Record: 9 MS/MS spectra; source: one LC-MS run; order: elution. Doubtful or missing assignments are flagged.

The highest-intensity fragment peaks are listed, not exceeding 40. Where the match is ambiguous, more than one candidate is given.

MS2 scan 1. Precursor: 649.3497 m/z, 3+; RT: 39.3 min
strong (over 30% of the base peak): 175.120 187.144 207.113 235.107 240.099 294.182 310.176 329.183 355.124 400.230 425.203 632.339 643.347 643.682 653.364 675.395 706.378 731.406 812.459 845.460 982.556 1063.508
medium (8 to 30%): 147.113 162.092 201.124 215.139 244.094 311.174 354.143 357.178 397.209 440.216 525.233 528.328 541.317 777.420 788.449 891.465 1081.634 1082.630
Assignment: QQDIGVSHVGLHFKPQR (99%)
Fragment assignments: 175.120 is y1; 240.099 is b2-NH3; 244.094 is internal-QD; 354.143 is b3-H2O; 355.124 is b3-NH3; 357.178 is internal-QDI; 400.230 is y3; 525.233 is b5-NH3; 528.328 is y4; 541.317 is y9 2+; 643.347 is precursor-H2O 3+; 643.682 is precursor-NH3 3+; 653.364 is y11 2+; 675.395 is y5; 731.406 is y13 2+; 812.459 is y6; 845.460 is y15 2+; 982.556 is y8; 1081.634 is y9; 1082.630 is y9 M+1

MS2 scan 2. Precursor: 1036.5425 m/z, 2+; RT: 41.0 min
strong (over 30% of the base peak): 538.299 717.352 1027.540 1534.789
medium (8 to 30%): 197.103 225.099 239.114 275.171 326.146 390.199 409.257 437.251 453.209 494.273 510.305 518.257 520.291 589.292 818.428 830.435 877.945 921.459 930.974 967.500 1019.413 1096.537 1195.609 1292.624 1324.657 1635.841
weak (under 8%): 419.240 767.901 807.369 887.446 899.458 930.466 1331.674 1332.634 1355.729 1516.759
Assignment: IVSHTPIEVEHLGAAQDAGK (99%)
Fragment assignments: 197.103 is internal-SH-CO; 225.099 is internal-SH; 239.114 is internal-HT; 275.171 is y3; 326.146 is internal-SHT; 390.199 is y4; 409.257 is a4; 419.240 is b4-H2O; 437.251 is b4; 510.305 is a5; 518.257 is y5; 520.291 is b5-H2O; 538.299 is b5; 589.292 is y6; 717.352 is y8; 767.901 is y15 2+; 818.428 is y16 2+; 830.435 is y9; 877.945 is y17-H2O 2+; 899.458 is b17 2+; 921.459 is y18-H2O 2+; 930.466 is y18 2+; 967.500 is y10; 1027.540 is precursor-H2O 2+; 1096.537 is y11; 1195.609 is y12; 1324.657 is y13; 1355.729 is b12; 1516.759 is y15-H2O; 1534.789 is y15; 1635.841 is y16

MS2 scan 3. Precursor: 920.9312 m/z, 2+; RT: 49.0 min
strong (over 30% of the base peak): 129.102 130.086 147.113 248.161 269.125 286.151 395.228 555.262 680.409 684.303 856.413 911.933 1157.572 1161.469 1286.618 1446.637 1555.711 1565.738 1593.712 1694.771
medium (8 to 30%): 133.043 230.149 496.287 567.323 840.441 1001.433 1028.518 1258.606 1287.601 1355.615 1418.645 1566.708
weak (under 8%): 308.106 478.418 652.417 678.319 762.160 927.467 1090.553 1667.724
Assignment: ERPLAIC[Carbamidomethyl]STEEC[Carbamidomethyl]FTK (99%)
Fragment assignments: 129.102 is y1-H2O; 130.086 is y1-NH3; 133.043 is imm. C(cam); 147.113 is y1; 230.149 is y2-H2O; 248.161 is y2; 269.125 is b2-NH3; 286.151 is b2; 308.106 is internal-C[Carbamidomethyl]F; 395.228 is y3; 496.287 is b4; 555.262 is y4; 567.323 is b5; 652.417 is a6; 680.409 is b6; 684.303 is y5; 840.441 is b7; 856.413 is y14 2+; 911.933 is precursor-H2O 2+; 927.467 is b8; 1001.433 is y8; 1028.518 is b9; 1157.572 is b10; 1161.469 is y9; 1258.606 is a11; 1286.618 is b11; 1418.645 is a12; 1446.637 is b12; 1555.711 is y13; 1593.712 is b13; 1694.771 is b14

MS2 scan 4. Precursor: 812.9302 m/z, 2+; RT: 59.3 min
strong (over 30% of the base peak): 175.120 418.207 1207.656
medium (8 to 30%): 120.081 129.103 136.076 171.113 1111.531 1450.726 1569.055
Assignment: VALNVWVRPGDQDR (60%)
Fragment assignments: 171.113 is b2; 175.120 is y1; 418.207 is y3; 1111.531 is y9-NH3; 1207.656 is b11; 1450.726 is b13

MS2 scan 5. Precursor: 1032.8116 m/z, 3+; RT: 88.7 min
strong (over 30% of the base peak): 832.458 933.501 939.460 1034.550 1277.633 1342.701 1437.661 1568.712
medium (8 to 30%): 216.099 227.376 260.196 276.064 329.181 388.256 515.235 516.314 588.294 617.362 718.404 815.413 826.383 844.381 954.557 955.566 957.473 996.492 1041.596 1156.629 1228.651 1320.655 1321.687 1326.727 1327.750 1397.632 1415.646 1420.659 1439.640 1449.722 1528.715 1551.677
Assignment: GTGPAMTDLLGGQTDIMC[Carbamidomethyl]DQTTNTTQQIK (99%)
Fragment assignments: 216.099 is b3; 260.196 is y2; 276.064 is internal-C[Carbamidomethyl]D; 388.256 is y3; 515.235 is b6; 516.314 is y4; 617.362 is y5; 718.404 is y6; 815.413 is y7-NH3; 826.383 is b9-H2O; 832.458 is y7; 844.381 is b9; 933.501 is y8; 939.460 is b10-H2O; 957.473 is b10; 996.492 is b11-H2O; 1034.550 is y9; 1277.633 is y11; 1397.632 is b15-H2O; 1415.646 is b15; 1420.659 is y12-NH3; 1437.661 is y12; 1528.715 is b16; 1551.677 is y13-NH3; 1568.712 is y13

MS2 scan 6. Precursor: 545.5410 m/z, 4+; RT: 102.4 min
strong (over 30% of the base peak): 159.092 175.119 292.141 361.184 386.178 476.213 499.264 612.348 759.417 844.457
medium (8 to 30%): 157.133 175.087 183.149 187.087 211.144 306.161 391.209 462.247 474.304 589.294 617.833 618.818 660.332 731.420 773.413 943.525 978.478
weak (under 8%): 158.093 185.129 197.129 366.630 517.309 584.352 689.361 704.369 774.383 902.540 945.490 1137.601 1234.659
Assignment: RNDLLFWPGHVALALDGER (99%)
Fragment assignments: 157.133 is internal-AL-CO; 158.093 is y1-NH3; 159.092 is imm. W; 175.119 is y1; 185.129 is internal-AL; 292.141 is internal-PGH; 361.184 is y3; 386.178 is b3; 391.209 is internal-PGHV; 462.247 is internal-PGHVA; 476.213 is y4; 499.264 is b4; 584.352 is a5; 589.294 is y5; 612.348 is b5; 617.833 is y12 2+; 618.818 is b10 2+; 660.332 is y6; 731.420 is a6; 759.417 is b6; 773.413 is y7; 844.457 is y8; 943.525 is y9; 945.490 is b7; 1137.601 is y11; 1234.659 is y12

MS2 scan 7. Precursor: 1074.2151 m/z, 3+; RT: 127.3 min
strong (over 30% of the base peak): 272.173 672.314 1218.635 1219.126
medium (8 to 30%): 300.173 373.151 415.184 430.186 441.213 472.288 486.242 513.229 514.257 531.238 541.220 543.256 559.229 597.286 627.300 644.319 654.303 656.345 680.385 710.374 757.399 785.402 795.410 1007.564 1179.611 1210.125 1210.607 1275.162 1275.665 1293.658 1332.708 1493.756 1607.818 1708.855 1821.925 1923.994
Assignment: EGWWLIPTSEVTLTNTVNGDLVDHASLPR (99%)
Fragment assignments: 272.173 is y2; 300.173 is internal-WL; 373.151 is b3; 415.184 is internal-PTSE; 430.186 is internal-GWW; 472.288 is y4; 531.238 is a4; 541.220 is b4-H2O; 559.229 is b4; 644.319 is a5; 654.303 is b5-H2O; 672.314 is b5; 680.385 is y6; 757.399 is a6; 785.402 is b6; 795.410 is y7; 1007.564 is y9; 1179.611 is y11; 1210.125 is y23-NH3 2+; 1218.635 is y23 2+; 1219.126 is y23 2+ M+1; 1275.162 is y24 2+; 1275.665 is y24 2+ M+1; 1293.658 is y12; 1493.756 is y14; 1607.818 is y15; 1708.855 is y16; 1821.925 is y17

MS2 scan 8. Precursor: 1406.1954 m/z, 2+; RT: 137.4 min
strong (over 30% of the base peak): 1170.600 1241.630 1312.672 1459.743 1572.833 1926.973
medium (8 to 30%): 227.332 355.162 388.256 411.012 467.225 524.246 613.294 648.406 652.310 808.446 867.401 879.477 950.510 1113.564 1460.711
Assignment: ELGGAGGAGTNPEQLFAAGYAAC[Carbamidomethyl]FLGALK (90%)
Fragment assignments: 355.162 is internal-PEQ; 388.256 is y4; 467.225 is b6-H2O; 524.246 is b7-H2O; 613.294 is b8; 648.406 is y6; 652.310 is b9-H2O; 808.446 is y7; 867.401 is b11-H2O; 879.477 is y8; 950.510 is y9; 1113.564 is y10; 1170.600 is y11; 1241.630 is y12; 1312.672 is y13; 1459.743 is y14; 1572.833 is y15; 1926.973 is y18

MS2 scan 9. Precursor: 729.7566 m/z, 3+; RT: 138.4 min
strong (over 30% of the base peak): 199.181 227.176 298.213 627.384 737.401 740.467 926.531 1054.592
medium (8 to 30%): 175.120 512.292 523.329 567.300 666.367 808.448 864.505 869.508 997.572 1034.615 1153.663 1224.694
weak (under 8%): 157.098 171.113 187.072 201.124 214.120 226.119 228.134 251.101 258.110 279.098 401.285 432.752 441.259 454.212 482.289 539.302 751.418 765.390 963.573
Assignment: IIAPGAPMLVAVGAGELPELIR (99%)
Fragment assignments: 157.098 is internal-VG; 171.113 is internal-VA; 175.120 is y1; 187.072 is internal-GE; 199.181 is a2; 226.119 is internal-APG; 227.176 is b2; 228.134 is internal-AVG; 258.110 is internal-AGE; 298.213 is b3; 401.285 is y3; 454.212 is internal-PGAPM; 512.292 is internal-PMLVA; 523.329 is b6; 567.300 is internal-PGAPML; 627.384 is y5; 740.467 is y6; 751.418 is b8; 864.505 is b9; 869.508 is y7; 926.531 is y8; 963.573 is b10; 997.572 is y9; 1034.615 is b11; 1054.592 is y10; 1153.663 is y11; 1224.694 is y12

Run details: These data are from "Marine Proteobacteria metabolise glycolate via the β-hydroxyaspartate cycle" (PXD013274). Source species: Paracoccus denitrificans PD1222. Mid-exponential cells in minimal medium with succinate or glycolate; SDS lysis with heat and sonication, TCEP reduction, iodoacetamide alkylation, SP3 cleanup, trypsin digestion, C18 desalting; LC-MS/MS on Q Exactive. Digestion: trypsin. Acquisition instrument: Q Exactive.